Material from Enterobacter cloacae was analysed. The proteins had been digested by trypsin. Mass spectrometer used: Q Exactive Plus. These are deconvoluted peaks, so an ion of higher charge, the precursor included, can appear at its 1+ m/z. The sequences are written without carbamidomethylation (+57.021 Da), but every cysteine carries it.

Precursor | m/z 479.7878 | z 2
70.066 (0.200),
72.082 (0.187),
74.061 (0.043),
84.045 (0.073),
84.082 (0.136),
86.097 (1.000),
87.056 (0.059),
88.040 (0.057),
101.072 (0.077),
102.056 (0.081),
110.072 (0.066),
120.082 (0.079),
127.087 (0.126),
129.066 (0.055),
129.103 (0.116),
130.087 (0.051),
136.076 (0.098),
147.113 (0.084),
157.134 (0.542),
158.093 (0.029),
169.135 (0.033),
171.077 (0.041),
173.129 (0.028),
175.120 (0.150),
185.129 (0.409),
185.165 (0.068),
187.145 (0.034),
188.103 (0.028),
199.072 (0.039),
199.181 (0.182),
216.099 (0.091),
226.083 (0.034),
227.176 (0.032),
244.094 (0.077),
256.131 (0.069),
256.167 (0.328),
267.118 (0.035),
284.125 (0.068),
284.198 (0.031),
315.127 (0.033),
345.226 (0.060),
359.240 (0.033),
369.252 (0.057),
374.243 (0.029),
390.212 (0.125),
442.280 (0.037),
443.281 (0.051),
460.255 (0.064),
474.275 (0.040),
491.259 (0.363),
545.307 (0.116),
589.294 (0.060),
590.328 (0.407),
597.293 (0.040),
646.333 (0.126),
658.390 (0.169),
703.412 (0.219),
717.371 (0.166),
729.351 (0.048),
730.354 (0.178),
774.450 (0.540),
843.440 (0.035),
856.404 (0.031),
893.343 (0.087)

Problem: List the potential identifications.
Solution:
- AIALVTGASR, probability 99%

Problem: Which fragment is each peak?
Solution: Imm-V = 72.082, Imm-T = 74.061, Imm-L/I = 86.097, internal-GA-CO = 101.072, internal-GA = 129.066, a2 = 157.134, y1-NH3 = 158.093, y1 = 175.120, b2 = 185.129, internal-GAS = 216.099, b3 = 256.167, internal-ALV = 284.198, b4 = 369.252, y4 = 390.212, y5 = 491.259, y6 = 590.328, y7 = 703.412, y8 = 774.450

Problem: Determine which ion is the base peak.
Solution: The peak at m/z 86.097 is assigned to Imm-L/I, which represents the immonium ion of leucine or isoleucine.